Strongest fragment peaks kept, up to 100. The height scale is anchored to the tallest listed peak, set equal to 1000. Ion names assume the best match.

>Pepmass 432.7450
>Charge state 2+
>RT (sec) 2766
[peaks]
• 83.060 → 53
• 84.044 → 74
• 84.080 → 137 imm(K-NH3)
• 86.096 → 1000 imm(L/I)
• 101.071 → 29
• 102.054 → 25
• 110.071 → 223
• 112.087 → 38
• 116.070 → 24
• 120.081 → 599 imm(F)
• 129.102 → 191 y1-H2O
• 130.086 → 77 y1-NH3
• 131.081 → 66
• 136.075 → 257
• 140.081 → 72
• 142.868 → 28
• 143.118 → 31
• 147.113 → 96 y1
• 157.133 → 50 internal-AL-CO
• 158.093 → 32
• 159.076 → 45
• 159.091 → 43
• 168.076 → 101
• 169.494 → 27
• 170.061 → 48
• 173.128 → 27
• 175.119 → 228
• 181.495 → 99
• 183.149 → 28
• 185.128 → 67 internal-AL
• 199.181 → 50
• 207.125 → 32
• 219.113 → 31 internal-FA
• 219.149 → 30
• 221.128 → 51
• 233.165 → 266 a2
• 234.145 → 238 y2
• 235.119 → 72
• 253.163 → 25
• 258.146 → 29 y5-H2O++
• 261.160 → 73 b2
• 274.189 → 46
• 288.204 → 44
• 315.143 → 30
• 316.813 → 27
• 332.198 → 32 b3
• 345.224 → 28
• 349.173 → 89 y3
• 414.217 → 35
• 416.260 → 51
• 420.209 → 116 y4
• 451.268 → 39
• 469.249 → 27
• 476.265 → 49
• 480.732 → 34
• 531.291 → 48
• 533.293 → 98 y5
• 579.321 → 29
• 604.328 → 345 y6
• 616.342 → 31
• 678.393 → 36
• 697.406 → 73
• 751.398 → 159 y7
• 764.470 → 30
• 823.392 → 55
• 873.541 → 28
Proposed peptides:
1. LFALADSK - firm, 99%
Modifications: none
Precursor error: +0.2 ppm
Explained intensity: 59%
Bonds covered: 7 of 7
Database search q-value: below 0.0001
Organism: Toxoplasma gondii
Stretches of unproven order: none

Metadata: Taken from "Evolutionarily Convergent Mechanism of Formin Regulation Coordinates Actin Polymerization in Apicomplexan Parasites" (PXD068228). Organism(s): Toxoplasma gondii ME49. The sample: strain: ME49; extract: in-gel tryptic digest. Protein cleavage by trypsin. The measurements were made on Orbitrap Eclipse.